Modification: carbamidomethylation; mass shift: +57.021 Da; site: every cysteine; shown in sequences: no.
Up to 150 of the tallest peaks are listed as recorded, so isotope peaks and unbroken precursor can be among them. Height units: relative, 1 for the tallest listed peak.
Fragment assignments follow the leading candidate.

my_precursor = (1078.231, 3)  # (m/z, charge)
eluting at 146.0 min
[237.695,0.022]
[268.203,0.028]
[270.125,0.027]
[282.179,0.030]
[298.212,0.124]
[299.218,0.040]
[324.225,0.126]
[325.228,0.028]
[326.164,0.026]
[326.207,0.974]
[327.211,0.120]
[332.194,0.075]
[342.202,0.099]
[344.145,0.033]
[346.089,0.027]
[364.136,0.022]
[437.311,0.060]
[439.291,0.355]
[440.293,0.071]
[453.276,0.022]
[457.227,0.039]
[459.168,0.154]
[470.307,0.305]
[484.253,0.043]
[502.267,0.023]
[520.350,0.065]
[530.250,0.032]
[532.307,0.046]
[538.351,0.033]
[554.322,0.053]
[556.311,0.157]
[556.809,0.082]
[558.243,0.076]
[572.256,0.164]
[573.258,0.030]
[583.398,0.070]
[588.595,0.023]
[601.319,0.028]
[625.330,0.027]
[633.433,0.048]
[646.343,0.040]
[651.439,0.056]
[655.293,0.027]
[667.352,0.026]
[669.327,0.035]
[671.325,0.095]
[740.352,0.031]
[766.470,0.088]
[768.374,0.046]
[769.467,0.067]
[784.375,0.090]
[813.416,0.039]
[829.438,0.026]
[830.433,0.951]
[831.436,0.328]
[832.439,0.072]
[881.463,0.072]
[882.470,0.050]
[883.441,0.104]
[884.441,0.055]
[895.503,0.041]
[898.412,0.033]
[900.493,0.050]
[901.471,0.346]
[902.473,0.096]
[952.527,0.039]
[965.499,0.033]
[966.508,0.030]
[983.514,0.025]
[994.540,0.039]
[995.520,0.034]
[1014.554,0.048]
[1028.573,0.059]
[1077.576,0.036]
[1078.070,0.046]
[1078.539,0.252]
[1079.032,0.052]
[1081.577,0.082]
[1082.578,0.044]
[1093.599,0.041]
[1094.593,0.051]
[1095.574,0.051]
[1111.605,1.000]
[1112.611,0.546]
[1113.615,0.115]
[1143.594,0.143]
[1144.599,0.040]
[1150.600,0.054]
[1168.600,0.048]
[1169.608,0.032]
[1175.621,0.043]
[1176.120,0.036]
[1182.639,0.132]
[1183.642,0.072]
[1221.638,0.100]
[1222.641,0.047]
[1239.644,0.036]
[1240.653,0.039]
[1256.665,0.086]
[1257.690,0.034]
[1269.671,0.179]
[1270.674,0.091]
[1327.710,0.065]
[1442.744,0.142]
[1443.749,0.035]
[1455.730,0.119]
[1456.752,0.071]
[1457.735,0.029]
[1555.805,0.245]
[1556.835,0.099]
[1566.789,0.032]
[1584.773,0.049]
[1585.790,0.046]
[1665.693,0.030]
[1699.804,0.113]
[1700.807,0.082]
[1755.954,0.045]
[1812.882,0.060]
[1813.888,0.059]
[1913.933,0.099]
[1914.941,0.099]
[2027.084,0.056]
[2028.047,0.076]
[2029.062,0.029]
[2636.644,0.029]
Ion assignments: 1111.605 y11, 326.207 b3, 830.433 y8, 1112.611 y11+i, 439.291 b4, 901.471 y9, 831.436 y8+i, 1269.671 y13, 556.311 y11^2, 459.168 int. LDDD, 1182.639 y12, 324.225 int. PLI, 298.212 a3, 327.211 b3+i, 1455.730 y15, 1113.615 y11+2i, 1699.804 y17, 883.441 b8, 342.202 int. ILD, 1914.941 y19+i, 1913.933 y19, 902.473 y9+i, 1270.674 y13+i, 784.375 b7, 1700.807 y17+i, 556.809 y11^2+i, 332.194 y3, 832.439 y8+2i, 1183.642 y12+i, 440.293 b4+i, 1812.882 y18, 437.311 int. PLIL, 1813.888 y18+i, 651.439 int. PLILTL, 884.441 b8+i, 554.322 b5, 1094.593 y11-NH3, 1584.773 y16, 1014.554 y10, 532.307 y5, 1175.621 y23^2, 1093.599 y11-H2O, 646.343 y6, 299.218 a3+i, 813.416 y8-NH3, 457.227 int. ILDD, 1176.120 y23^2+i, 344.145 int. LDD, 1566.789 y16-H2O, 282.179 int. APL, 325.228 int. PLI+i, 346.089 int. DDD
Interpretation: [Acetyl]-AVILDDDVPLILTLDEGESAPLAPSNSLGQK
Match confidence: very strong, 99%
Competing matches: nothing close
Modified residues: acetylation on the N-terminus
Elemental formula: C142H234N34O51
Bonds covered: 19 of 30
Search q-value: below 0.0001
Protein's organism: Cricetulus griseus
Observed mass: 3231.671 Da
Likely interfering peptide: TLWTVLDAIDQMWLPVVR, charge 2, m/z 1078.57; its peaks: 470.307 y4, 502.267 b4, 769.467 y6, 829.438 b7, 1028.573 y8, 1143.594 y9, 1327.710 y11, 1442.744 y12

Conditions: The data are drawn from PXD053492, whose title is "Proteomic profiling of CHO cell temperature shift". Organism of origin: Cricetulus griseus. Sample conditions: strain: CHO-K1 (monoclonal antibody producing); material: cells; medium: SFM-II; treatment: temperature shift to 31 °C. The enzyme used for digestion was trypsin. Fragmentation: HCD; instrument: Orbitrap Eclipse.